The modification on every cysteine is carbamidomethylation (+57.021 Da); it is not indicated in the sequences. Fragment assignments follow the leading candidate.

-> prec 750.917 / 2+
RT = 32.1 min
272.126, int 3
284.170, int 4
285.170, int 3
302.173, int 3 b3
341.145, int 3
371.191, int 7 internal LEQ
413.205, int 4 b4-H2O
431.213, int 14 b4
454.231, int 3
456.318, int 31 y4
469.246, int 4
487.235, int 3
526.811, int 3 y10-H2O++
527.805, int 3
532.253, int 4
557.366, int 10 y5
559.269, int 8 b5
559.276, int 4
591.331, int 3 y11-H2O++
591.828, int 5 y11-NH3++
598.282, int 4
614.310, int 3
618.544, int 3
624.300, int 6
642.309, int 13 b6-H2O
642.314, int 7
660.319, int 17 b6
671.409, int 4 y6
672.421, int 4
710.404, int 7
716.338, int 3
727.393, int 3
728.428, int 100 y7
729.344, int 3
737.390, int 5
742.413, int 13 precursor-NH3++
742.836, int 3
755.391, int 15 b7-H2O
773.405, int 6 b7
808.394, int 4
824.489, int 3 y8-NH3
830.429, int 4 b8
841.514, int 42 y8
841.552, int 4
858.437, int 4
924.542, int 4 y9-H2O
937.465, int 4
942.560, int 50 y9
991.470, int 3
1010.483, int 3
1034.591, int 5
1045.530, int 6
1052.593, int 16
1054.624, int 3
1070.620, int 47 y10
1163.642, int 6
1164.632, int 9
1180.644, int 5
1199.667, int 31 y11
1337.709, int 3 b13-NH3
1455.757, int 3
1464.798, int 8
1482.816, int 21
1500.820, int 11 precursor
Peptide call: STLEQTIGNTPLVK, very strong
Formula: C65H113N17O23
Bonds covered: 8 of 13
From protein: Cysteine synthase B (cysM, P16703)
Location: 2-15
Protein's organism: Escherichia coli
Observed mass: 1499.819 Da
Residues the ladder does not order: S1-L3, P11-K14

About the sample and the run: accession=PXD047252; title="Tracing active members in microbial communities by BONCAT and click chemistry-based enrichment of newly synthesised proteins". The study's record names Saccharomyces cerevisiae and Escherichia coli str. K-12 substr. W3110. Experimental condition: extract: newly synthesised protein eluate (amino acid-blocked streptavidin beads). For digestion, trypsin was used. Analysis was carried out on Bruker Daltonics timsTOF series.